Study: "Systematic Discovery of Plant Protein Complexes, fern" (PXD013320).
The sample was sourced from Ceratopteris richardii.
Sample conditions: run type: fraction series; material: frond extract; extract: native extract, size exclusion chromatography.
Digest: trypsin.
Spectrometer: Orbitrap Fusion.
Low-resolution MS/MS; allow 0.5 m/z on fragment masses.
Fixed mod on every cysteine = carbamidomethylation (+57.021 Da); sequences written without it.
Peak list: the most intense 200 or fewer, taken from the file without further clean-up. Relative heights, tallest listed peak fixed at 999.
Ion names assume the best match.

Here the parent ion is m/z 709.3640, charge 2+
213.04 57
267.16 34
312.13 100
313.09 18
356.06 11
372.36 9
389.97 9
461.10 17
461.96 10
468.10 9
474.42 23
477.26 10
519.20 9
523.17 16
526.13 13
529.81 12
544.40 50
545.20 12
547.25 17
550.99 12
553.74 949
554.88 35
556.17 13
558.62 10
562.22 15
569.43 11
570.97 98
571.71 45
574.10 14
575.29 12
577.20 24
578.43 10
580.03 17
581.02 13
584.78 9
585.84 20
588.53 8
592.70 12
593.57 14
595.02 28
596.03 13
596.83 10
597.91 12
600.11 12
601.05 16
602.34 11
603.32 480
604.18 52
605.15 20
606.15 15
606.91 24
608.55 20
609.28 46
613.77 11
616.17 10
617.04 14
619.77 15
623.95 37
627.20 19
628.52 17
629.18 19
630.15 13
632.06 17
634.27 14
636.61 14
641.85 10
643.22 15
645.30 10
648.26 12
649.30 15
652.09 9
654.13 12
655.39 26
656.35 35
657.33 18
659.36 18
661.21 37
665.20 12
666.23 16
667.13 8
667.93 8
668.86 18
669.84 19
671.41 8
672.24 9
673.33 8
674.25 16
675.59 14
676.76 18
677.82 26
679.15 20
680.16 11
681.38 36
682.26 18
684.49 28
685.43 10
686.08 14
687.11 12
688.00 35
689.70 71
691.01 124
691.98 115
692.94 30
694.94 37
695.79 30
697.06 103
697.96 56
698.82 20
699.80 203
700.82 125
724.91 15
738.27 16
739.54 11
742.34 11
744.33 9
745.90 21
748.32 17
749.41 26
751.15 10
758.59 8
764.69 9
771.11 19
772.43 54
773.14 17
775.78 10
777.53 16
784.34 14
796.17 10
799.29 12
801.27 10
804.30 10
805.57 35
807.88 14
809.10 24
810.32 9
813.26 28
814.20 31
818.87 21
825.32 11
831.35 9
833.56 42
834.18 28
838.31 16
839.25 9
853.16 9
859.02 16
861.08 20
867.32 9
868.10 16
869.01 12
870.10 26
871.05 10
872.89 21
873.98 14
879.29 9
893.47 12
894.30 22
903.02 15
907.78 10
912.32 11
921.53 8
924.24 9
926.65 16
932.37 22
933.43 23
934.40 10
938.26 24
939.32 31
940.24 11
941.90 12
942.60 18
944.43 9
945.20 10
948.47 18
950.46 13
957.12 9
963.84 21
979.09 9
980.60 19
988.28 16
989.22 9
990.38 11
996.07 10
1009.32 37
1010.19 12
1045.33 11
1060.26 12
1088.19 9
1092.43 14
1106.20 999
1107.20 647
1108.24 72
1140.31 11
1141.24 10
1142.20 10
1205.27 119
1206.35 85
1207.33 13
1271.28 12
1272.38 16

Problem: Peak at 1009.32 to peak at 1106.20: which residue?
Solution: Spacing 96.88 -> proline (P), residue mass 97.05.

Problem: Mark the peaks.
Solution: 938.26 y8, 1009.32 y9 +A, 1106.20 y10 +P, 553.74 y10++, 1205.27 y11 +V, 603.32 y11++, 213.04 b2 +LV, 312.13 b3 +V, 609.28 b6 +PAE, 1010.19 y9 M+1, 1107.20 y10 M+1, 1206.35 y11 M+1

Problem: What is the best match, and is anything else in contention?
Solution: LVVPAEEEEGFAK
Est. probability: 0.95
Close rivals: none found

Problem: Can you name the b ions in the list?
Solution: b2, b3 and b6.

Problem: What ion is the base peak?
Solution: Assignment for m/z 1106.20: y10, i.e. the last 10 residues (PAEEEEGFAK), charge 1+.